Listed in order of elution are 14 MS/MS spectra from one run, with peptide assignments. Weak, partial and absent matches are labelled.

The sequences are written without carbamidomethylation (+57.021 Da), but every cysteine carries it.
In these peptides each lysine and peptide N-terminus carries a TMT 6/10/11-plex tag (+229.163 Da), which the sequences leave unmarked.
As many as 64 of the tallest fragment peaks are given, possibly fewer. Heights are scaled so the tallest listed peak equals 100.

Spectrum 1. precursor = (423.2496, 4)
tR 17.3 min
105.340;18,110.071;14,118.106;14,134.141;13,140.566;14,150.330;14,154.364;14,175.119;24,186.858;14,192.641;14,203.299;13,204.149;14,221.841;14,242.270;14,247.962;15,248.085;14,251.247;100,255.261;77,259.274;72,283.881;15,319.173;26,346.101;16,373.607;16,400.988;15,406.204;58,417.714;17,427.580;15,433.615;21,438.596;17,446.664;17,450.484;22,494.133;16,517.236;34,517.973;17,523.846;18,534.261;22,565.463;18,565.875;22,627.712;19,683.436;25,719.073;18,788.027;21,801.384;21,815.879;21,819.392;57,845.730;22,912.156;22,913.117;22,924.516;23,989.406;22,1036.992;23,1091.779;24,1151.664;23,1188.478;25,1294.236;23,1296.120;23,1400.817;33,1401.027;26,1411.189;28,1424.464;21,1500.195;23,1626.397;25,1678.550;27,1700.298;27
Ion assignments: 175.119 [y1 +R] | 319.173 [y3 +GS] | 406.204 [y4 +S] | 534.261 [y5 +Q] | 819.392 [y8 +PST] | 517.236 [y5-NH3] | 801.384 [y8-H2O]
Suggested sequence: KQRPSTQSGSR [0.85]; anything else [0.15]

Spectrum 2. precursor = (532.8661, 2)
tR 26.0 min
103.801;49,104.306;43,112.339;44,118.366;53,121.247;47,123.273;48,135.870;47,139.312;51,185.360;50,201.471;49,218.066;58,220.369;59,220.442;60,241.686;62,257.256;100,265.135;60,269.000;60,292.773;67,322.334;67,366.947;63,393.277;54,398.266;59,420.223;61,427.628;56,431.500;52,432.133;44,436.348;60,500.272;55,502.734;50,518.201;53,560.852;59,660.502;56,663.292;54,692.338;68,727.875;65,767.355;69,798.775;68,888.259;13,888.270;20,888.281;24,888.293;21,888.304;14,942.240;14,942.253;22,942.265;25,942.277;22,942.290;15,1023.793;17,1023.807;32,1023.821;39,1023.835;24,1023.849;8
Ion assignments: -
Suggested sequence: no peptide assigned

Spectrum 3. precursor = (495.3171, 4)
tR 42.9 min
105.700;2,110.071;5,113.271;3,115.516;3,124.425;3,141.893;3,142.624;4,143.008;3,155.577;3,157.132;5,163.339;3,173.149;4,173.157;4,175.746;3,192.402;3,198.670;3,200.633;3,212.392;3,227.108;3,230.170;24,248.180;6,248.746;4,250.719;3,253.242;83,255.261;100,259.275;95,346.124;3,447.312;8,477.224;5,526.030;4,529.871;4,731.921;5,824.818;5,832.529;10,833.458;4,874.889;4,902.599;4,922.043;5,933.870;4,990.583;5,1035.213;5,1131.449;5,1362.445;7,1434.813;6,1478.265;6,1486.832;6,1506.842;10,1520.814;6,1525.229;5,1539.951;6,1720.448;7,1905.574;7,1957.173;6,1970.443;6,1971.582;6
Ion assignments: 447.312 [y2 +AK] | 832.529 [b4] | 990.583 [b6 +GT] | 230.170 [tag ion]
Suggested sequence: GKSTGTPSKAK [0.55]; anything else [0.45]

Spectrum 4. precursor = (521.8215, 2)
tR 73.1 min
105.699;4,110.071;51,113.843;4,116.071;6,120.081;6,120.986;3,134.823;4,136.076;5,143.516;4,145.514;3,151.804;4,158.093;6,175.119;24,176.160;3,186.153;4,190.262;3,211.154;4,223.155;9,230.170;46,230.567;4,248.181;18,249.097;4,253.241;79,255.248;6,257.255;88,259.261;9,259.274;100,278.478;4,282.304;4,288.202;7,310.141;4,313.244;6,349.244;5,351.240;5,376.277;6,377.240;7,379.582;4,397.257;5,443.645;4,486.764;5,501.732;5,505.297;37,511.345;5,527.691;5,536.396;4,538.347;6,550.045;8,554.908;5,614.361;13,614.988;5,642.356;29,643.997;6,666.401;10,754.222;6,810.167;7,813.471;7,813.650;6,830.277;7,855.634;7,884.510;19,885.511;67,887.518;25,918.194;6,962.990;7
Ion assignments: -
Suggested sequence: unidentified

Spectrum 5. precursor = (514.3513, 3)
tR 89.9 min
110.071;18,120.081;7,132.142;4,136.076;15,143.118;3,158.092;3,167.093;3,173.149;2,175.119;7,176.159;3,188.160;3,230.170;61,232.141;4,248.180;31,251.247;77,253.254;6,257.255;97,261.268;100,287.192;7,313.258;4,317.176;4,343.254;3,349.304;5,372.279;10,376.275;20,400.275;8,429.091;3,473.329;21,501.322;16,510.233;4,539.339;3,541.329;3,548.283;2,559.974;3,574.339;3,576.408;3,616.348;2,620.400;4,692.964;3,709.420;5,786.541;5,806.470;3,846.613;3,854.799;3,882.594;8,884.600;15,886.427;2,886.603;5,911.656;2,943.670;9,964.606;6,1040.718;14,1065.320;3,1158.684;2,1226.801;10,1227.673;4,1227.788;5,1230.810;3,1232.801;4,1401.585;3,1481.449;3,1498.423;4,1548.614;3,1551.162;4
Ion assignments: 376.275 [y1 +K] | 846.613 [y3 +IK] | 943.670 [y4 +P] | 1040.718 [y5 +P] | 287.192 [b1 +G] | 400.275 [b2 +I] | 501.322 [b3 +T] | 372.279 [a2] | 473.329 [a3] | 230.170 [tag ion]
Suggested sequence: GITPPIKK [0.90]

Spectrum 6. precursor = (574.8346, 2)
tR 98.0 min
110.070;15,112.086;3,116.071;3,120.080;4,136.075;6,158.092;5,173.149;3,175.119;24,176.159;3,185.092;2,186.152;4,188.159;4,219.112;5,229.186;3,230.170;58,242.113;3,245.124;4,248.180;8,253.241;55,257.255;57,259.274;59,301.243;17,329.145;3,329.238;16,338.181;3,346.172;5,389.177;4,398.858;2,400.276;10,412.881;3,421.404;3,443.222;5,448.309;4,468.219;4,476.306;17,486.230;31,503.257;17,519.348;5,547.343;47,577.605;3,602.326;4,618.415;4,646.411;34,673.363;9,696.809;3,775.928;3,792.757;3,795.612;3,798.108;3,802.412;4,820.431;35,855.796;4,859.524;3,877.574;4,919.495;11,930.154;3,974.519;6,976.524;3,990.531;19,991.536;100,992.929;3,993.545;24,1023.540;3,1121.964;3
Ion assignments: 175.119 [y1 +R] | 503.257 [y5] | 602.326 [y6 +V] | 673.363 [y7 +A] | 820.431 [y8 +F] | 329.238 [b1 +V] | 476.306 [b2 +F] | 547.343 [b3 +A] | 646.411 [b4 +V] | 158.092 [y1-NH3] | 245.124 [y2-NH3] | 389.177 [y4-NH3] | 486.230 [y5-NH3] | 802.412 [y8-H2O] | 301.243 [a1] | 448.309 [a2] | 519.348 [a3] | 618.415 [a4] | 242.113 [internal PSG] | 329.145 [internal PSGS] | 112.086 [imm(R-NH3)] | 120.080 [imm(F)] | 230.170 [tag ion]
Suggested sequence: VFAVPSGSR [0.85]; anything else [0.15]

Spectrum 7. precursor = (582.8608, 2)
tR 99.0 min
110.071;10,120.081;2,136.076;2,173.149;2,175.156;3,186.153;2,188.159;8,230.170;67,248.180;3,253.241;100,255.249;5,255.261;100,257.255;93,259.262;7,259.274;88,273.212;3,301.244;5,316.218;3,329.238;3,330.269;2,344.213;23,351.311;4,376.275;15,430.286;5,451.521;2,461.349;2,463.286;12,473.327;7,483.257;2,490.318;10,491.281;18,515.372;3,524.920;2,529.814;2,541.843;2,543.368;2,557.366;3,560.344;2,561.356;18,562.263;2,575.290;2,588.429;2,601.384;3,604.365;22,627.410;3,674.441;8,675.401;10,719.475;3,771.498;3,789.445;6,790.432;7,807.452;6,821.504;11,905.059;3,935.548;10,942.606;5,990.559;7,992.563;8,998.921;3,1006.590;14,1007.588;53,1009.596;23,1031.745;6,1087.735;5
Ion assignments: -
Suggested sequence: no confident match

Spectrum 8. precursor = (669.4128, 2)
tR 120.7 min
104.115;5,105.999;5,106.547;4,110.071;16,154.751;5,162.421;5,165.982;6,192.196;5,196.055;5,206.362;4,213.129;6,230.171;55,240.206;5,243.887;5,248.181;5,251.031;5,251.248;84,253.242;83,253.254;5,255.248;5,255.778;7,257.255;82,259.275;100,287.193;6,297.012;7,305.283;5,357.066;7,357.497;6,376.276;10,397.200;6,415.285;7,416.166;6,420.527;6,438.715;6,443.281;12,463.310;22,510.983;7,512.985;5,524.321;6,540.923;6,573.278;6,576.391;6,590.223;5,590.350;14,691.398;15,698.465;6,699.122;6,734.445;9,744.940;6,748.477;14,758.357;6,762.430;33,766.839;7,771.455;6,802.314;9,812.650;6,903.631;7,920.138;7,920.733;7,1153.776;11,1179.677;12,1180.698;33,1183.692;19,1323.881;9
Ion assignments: 376.276 [y1 +K] | 463.310 [y2 +S] | 576.391 [y3 +I] | 748.477 [y5 +TA] | 287.193 [b1 +G] | 443.281 [b3 +GV] | 590.350 [b4 +F] | 691.398 [b5 +T] | 762.430 [b6 +A] | 415.285 [a3] | 734.445 [a6] | 230.171 [tag ion]
Suggested sequence: GGVFTAISK [0.95]

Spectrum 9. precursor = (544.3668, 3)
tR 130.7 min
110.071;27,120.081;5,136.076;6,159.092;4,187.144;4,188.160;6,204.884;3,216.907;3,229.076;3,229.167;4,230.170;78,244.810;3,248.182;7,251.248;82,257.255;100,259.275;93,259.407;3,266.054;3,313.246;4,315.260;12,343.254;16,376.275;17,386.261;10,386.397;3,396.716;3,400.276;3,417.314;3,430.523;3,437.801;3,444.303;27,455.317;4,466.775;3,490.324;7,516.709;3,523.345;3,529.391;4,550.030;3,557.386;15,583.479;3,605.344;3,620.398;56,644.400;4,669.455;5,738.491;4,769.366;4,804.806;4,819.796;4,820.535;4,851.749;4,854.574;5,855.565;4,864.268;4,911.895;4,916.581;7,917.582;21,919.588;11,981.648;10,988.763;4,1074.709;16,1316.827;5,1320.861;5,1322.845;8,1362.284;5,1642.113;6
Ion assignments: 376.275 [y1 +K] | 523.345 [y2 +F] | 620.398 [y3 +P] | 1074.709 [y5 +PK] | 343.254 [b1 +I] | 444.303 [b2 +T] | 557.386 [b3 +I] | 315.260 [a1] | 529.391 [a3] | 120.081 [imm(F)] | 230.170 [tag ion]
Suggested sequence: ITIPKPFK [0.90]

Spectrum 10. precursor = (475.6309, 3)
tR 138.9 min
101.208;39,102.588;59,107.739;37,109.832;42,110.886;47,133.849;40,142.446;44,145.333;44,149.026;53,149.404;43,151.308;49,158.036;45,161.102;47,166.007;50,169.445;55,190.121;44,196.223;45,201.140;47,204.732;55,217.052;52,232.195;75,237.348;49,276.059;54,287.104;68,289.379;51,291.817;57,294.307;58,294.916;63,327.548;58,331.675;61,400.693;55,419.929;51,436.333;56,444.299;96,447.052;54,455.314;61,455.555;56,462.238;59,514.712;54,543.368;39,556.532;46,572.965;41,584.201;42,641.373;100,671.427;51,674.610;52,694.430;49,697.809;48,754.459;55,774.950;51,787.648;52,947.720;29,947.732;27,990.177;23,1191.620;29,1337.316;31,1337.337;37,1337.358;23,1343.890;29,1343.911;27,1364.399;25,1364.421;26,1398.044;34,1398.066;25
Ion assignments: 641.373 [y6] | 754.459 [y7 +L] | 444.299 [b2 +LT] | 543.368 [b3 +V] | 671.427 [b4 +Q]
Suggested sequence: LTVQLPAAINR [0.55]; anything else [0.45]

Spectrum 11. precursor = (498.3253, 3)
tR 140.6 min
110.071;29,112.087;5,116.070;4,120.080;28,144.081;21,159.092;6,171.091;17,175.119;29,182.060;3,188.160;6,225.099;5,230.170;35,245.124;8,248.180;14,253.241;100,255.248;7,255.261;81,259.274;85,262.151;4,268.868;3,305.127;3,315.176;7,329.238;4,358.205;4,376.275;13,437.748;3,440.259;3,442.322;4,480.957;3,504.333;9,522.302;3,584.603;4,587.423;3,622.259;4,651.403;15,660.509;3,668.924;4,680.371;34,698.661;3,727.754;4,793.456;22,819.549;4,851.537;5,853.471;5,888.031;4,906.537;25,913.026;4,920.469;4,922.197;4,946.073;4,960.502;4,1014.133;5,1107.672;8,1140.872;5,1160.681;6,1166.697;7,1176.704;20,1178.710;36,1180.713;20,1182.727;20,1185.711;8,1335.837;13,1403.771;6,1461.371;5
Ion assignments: 175.119 [y1 +R] | 262.151 [y2 +S] | 522.302 [y4 +FL] | 680.371 [y6 +SA] | 793.456 [y7 +L] | 906.537 [y8 +L] | 587.423 [b1 +K] | 245.124 [y2-NH3] | 358.205 [y3-NH3] | 112.087 [imm(R-NH3)] | 120.080 [imm(F)] | 230.170 [tag ion]
Suggested sequence: KLLSAFLSR [0.95]

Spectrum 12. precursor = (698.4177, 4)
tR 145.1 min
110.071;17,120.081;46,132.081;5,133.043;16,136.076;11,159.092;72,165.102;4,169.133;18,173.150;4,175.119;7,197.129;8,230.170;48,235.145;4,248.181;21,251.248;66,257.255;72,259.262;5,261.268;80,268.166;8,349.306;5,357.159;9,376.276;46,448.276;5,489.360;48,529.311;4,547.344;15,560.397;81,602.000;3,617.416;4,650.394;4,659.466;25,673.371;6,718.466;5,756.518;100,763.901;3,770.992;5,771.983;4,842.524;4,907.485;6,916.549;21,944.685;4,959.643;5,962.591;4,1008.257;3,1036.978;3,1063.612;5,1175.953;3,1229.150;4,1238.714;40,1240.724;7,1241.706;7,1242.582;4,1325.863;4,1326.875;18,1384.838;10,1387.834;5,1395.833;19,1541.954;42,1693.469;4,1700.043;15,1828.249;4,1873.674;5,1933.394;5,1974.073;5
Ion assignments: 376.276 [y1 +K] | 489.360 [y2 +L] | 560.397 [y3 +A] | 659.466 [y4 +V] | 756.518 [y5 +P] | 916.549 [y6 +C] | 1063.612 [y7 +F] | 944.685 [b2 +KK] | 1326.875 [b6] | 1541.954 [b8 +TN] | 1395.833 [precursor 2+] | 169.133 [internal PV-CO] | 197.129 [internal PV] | 268.166 [internal PLG] | 357.159 [internal CPV] | 120.081 [imm(F)] | 133.043 [imm(C(cam))] | 159.092 [imm(W)] | 230.170 [tag ion]
Suggested sequence: KKPLGDTNWFCPVALK [0.99]
Likely interfering peptide: GFMITQLK [z=2] - 617.416 [y3] | 718.466 [y4] | 907.485 [b6] | 962.591 [y6]

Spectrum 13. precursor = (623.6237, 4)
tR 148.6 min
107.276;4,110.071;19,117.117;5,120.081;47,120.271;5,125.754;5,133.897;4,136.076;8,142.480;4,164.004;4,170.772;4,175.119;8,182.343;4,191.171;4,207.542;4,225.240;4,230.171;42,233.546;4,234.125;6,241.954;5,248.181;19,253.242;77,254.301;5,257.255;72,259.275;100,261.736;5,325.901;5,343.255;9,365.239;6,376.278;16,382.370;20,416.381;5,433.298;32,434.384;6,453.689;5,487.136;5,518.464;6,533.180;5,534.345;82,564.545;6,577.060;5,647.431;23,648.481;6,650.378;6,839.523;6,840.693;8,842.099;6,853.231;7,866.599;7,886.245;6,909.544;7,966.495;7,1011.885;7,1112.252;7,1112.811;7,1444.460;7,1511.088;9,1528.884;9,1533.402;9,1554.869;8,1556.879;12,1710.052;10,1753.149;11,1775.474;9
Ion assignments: -
Suggested sequence: no peptide assigned

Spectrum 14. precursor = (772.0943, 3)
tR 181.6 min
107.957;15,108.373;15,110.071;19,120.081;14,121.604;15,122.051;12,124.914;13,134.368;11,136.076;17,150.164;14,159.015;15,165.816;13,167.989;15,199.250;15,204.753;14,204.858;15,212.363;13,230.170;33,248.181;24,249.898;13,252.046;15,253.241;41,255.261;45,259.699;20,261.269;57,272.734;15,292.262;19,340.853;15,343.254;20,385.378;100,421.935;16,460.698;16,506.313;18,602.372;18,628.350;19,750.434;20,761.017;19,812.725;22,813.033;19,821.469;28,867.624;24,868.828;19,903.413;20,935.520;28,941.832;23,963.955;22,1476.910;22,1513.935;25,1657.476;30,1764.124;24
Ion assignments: 343.254 [b1 +I] | 506.313 [b2 +Y] | 750.434 [b4 +PF] | 821.469 [b5 +A] | 935.520 [b6 +N] | 120.081 [imm(F)] | 136.076 [imm(Y)] | 230.170 [tag ion]
Suggested sequence: IYPFANLQPGVSVYCK [0.40]; anything else [0.60]

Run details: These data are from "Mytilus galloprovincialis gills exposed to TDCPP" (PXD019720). Source organism: Mytilus galloprovincialis. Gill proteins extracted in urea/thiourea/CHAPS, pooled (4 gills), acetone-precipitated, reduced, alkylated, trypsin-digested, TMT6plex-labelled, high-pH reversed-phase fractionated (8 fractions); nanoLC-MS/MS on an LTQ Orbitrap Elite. Recorded for this sample: run type: fraction series; material: gills; mixed conditions: control, solvent control (acetone) and TDCPP 10 µg/L at 7 and 28 days; extract: high pH reversed-phase peptide fraction; fraction: fraction 8. Proteins were proteolysed with trypsin. Spectra were acquired on LTQ Orbitrap Elite.